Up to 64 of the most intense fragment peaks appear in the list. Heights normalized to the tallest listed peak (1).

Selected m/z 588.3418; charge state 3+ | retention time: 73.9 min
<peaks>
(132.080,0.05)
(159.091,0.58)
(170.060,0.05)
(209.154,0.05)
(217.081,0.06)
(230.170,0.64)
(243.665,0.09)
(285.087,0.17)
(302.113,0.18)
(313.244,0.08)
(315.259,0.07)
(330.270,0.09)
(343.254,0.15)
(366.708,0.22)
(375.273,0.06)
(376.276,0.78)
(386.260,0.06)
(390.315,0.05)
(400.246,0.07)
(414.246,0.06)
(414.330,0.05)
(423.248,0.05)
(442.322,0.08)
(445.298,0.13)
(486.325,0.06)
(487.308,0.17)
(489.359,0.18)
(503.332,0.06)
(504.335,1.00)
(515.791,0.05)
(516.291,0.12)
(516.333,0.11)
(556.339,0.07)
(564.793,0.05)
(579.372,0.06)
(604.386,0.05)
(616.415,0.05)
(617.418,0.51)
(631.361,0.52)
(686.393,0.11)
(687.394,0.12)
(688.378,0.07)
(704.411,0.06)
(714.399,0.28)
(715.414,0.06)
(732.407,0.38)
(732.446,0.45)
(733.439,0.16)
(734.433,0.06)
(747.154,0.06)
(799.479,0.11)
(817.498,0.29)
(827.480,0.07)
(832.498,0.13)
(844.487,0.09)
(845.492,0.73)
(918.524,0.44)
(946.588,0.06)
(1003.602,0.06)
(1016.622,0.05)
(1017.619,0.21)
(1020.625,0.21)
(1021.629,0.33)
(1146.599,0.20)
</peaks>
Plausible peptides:
- K(+229.16)SADTLWDIQK(+229.16): 80%
- (+229.16)-KSADTLWDIQK(+229.16): 20%
From protein: L-lactate dehydrogenase (LDHB, A0ABI7YQD8)
Residues: 336-346
Matched peaks, assuming the first: 376.276 is y1; 504.335 is y2; 617.418 is y3; 732.446 is y4; 918.524 is y5; 445.298 is b2; 516.333 is b3; 631.361 is b4; 732.407 is b5; 366.708 is b5++; 845.492 is b6; 423.248 is b6++; 516.291 is b7++; 1146.599 is b8; 486.325 is y2-H2O; 487.308 is y2-NH3; 715.414 is y4-NH3; 714.399 is b5-H2O; 827.480 is b6-H2O; 414.246 is b6-H2O++; 564.793 is b8-H2O++; 330.270 is a1; 704.411 is a5; 817.498 is a6; 217.081 is int DT; 302.113 is int WD; 159.091 is imm W; 230.170 is whole tag

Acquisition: Organism: Felis catus. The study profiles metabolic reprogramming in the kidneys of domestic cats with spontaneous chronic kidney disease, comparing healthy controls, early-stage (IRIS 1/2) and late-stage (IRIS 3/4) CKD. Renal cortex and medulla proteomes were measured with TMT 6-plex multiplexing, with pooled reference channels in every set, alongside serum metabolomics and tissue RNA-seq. Recorded for this sample: material: kidney medulla. Proteins were proteolysed with trypsin. Mass spectrometer: Orbitrap Fusion Lumos.